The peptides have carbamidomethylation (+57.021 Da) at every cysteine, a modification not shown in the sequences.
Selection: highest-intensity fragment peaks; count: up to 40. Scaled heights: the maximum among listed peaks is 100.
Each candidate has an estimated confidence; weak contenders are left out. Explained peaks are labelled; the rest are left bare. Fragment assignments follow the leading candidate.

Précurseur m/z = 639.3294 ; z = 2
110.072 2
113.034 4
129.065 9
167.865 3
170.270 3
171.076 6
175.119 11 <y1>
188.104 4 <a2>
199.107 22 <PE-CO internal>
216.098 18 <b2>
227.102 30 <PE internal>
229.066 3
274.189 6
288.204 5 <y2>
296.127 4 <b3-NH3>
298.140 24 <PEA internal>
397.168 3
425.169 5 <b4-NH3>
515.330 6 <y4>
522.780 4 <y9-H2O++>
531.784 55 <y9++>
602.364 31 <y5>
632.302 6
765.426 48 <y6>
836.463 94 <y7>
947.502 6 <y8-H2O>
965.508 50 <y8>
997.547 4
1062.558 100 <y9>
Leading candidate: TNPEAYSQVLR (99%)
Modified residues: none
Error: +2.4 ppm
Residues the ladder does not order: T1-N2, Q8-V9

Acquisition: The sample derives from Toxoplasma gondii ME49. The digestion used trypsin. Instrument used: Orbitrap Eclipse.